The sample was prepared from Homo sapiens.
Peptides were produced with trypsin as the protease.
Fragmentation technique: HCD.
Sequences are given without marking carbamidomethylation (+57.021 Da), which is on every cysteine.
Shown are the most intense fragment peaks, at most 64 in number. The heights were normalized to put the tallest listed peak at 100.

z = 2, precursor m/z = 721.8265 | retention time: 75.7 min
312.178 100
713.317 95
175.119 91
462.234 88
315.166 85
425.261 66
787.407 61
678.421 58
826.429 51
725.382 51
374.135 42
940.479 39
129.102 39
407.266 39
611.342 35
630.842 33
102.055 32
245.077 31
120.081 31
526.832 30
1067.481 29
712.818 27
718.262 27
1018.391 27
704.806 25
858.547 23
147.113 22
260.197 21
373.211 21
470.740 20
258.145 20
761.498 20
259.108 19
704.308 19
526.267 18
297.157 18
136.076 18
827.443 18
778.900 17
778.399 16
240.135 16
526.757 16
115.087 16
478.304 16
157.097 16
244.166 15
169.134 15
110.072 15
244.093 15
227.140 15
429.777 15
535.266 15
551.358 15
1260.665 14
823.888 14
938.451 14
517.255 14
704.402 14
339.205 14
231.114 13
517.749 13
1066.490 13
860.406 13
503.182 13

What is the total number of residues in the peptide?
Residue count: 11.

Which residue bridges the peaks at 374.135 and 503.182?
The residue matching the gap of 129.047 is glutamate (E), residue mass 129.043.

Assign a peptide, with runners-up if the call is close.
[Gln->pyro-Glu]-QFDENTNWLHR (secure)

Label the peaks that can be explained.
y1 (175.119) | y2 (312.178) | y3 (425.261) | y4 (611.342) | y5 (725.382) | y6 (826.429) | y7 (940.479) | y7^2 (470.740) | y8^2 (535.266) | b2 (259.108) | b3 (374.135) | b4 (503.182) | b6 (718.262) | b8 (1018.391) | y7-17^2 (462.234) | y8-17^2 (526.757) | a2 (231.114) | precursor-18^2 (712.818) | precursor-17^2 (713.317) | int. EN (244.093) | int. DE (245.077) | imm E (102.055) | imm H (110.072) | imm F (120.081)

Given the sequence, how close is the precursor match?
Computed m/z 721.8260, giving +0.7 ppm error.

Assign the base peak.
The ion y2 gives the peak at m/z 312.178; it corresponds to the last 2 residues (HR), charge 1+.

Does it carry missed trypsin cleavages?
None.

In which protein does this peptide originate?
Kinesin-like protein KIF18A (KIF18A, Q8NI77), residues 504 to 514.